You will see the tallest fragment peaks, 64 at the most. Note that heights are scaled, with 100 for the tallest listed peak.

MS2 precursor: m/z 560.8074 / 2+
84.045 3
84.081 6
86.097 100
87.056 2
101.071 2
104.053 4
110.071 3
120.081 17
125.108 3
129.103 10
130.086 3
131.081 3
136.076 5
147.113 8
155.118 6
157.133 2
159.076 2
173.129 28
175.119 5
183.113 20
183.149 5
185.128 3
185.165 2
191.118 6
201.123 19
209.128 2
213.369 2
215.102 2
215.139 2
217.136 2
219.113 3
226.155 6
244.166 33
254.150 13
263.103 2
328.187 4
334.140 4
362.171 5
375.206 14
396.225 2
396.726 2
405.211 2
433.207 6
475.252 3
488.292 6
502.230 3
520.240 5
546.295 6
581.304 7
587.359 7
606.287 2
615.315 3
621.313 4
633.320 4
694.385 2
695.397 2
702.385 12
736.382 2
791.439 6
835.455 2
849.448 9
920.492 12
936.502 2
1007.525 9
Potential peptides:
#1 LSAFDVIMPK [firm]
Elemental formula: C52H85N11O14S
Monoisotopic mass: 1119.5998 Da
Error: +0.4 ppm
Bonds covered: 9 of 9
Measured neutral mass: 1119.600 Da
Identified fragments: 84.08 -> imm K-NH3; 86.10 -> imm L/I; 104.05 -> imm M; 120.08 -> imm F; 129.10 -> y1-H2O; 130.09 -> y1-NH3; 131.08 -> int. SA-CO; 147.11 -> y1; 159.08 -> int. SA; 173.13 -> a2; 183.11 -> b2-H2O; 191.12 -> int. AF-CO; 201.12 -> b2; 215.10 -> int. DV; 219.11 -> int. AF; 226.16 -> y2-H2O; 244.17 -> y2; 254.15 -> b3-H2O; 263.10 -> int. FD; 328.19 -> int. DVI; 334.14 -> int. AFD; 362.17 -> int. FDV; 375.21 -> y3; 433.21 -> int. AFDV; 475.25 -> int. FDVI; 488.29 -> y4; 587.36 -> y5; 615.32 -> b6-H2O; 633.32 -> b6; 702.39 -> y6; 849.45 -> y7; 920.49 -> y8; 1007.53 -> y9

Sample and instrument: Organism(s): Maribacter sp. MAR_2009_72. Recorded for this sample: strain: MAR_2009_72 (DSM 29384); material: cells; medium: HaHa_100V with 0.3 g/L casamino acids; treatment: galactose; dose: 2 g/L; time: harvest at OD600 0.25. The enzyme used for digestion was trypsin. How were the spectra acquired? On Q Exactive HF, using HCD.